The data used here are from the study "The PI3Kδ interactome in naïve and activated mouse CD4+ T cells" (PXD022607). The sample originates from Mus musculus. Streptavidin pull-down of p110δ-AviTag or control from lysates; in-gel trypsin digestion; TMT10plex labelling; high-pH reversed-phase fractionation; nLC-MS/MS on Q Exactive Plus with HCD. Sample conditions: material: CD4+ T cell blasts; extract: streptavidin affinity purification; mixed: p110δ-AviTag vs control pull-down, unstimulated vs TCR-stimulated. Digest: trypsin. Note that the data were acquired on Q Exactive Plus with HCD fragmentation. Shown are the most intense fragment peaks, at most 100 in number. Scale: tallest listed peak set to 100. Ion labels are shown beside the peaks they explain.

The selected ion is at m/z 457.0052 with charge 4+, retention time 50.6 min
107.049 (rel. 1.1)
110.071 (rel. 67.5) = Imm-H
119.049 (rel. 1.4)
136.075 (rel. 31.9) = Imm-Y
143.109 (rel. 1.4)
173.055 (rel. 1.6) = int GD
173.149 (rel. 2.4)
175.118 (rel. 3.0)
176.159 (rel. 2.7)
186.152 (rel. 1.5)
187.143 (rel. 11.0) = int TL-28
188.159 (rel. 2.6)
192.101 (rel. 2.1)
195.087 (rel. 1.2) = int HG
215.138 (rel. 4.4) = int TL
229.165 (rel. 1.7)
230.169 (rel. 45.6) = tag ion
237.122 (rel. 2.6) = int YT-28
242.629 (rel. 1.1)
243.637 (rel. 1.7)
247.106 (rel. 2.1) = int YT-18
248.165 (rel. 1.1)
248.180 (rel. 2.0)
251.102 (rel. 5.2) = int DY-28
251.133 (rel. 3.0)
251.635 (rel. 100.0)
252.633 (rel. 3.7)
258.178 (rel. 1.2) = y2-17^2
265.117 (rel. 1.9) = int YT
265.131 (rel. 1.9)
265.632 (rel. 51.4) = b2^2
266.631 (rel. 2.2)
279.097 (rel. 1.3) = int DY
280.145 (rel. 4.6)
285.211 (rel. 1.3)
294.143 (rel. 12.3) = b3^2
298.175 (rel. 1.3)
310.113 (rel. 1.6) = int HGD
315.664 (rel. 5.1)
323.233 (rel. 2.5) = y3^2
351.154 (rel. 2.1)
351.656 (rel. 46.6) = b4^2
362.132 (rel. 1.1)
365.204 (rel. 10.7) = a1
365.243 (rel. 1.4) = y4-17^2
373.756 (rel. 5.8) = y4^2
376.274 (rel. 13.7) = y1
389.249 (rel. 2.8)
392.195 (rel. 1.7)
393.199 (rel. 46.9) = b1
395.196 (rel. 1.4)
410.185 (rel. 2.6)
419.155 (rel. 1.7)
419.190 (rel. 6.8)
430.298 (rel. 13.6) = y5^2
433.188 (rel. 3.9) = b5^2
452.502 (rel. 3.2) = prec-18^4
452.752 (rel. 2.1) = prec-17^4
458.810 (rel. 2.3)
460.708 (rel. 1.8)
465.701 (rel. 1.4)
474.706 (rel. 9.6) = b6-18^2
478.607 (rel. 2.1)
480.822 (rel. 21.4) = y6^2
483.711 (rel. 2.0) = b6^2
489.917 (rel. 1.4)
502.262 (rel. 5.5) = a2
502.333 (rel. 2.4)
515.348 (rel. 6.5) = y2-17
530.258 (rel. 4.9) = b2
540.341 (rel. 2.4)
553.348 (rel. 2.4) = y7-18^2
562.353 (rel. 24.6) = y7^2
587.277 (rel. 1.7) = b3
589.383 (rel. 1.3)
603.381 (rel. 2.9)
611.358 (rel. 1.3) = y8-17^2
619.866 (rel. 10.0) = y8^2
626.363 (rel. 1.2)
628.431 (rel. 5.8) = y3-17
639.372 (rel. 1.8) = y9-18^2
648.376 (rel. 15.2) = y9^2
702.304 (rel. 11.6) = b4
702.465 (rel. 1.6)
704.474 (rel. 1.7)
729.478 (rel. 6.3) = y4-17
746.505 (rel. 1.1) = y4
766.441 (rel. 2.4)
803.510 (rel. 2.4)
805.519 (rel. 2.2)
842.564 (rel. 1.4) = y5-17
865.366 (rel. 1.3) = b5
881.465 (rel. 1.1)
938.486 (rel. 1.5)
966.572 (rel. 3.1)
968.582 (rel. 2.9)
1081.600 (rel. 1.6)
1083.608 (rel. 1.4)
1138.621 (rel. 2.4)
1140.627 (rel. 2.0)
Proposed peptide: (+229.16)-M(+31.99)HGDYTLTLRK(+229.16) (0.90)
Formula: C74[13C]8H135N19[15N]2O23S; Theoretical neutral mass: 1823.9969 Da; Precursor error: -2.9 ppm; Explained intensity: 71%; Cleavages seen: 9 of 10; Source protein: Phosphatidylinositol 3-kinase regulatory subunit alpha (Pik3r1, P26450); Location: 364-374; Protein's organism: Mus musculus; Measured neutral mass: 1823.992 Da; Order not shown by the fragments: L9-R10